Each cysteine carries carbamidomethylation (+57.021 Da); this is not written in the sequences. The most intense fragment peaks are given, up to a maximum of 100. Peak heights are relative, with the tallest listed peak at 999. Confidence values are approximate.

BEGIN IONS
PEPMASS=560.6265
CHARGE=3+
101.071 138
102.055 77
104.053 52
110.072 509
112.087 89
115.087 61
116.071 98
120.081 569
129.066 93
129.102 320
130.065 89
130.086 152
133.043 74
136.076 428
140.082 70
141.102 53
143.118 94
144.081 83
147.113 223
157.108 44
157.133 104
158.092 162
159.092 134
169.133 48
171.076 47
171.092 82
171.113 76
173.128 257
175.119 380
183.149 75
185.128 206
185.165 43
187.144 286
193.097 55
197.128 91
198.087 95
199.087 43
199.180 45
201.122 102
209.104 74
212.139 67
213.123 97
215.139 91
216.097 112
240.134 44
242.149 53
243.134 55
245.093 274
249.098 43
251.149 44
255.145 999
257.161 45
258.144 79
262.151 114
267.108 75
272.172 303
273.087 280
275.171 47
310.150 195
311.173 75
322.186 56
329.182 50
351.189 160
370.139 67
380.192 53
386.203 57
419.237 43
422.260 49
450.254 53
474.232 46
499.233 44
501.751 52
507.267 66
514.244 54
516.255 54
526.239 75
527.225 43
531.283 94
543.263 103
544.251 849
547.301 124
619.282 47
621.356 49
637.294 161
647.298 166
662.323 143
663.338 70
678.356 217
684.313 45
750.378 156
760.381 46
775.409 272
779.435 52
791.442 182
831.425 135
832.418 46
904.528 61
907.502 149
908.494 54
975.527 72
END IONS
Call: EHIEQLVALGADEQK (99%)
PTMs: none | Chemical formula: C72H118N20O26 | Matched intensity: 20% | Bonds covered: 9 of 14 | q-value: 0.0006 | Stretches of unproven order: E1-H2, E4-Q5, G10-E13
Ions assigned: 101.071 immonium Q, 102.055 a1, 110.072 immonium H, 129.102 y1-H2O, 130.086 y1-NH3, 147.113 y1, 249.098 b2-H2O, 257.161 y2-H2O, 258.144 y2-NH3, 267.108 b2, 275.171 y2, 380.192 b3, 386.203 y3-H2O, 619.282 b5-H2O, 637.294 b5, 647.298 y6, 750.378 b6, 760.381 y7, 831.425 y8, 832.418 b7-NH3

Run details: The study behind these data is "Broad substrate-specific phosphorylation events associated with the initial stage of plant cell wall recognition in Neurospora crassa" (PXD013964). In terms of species, the sample is from Neurospora crassa. Experimental condition: strain: FGSC 2489; genotype: wild type; medium: Vogel's salts, pre-grown on 2% sucrose; treatment: glucomannodextrins; dose: 2 mM; time: 2 minute. The peptides come from proteins digested with trypsin. The experiment used Q Exactive as its mass spectrometer.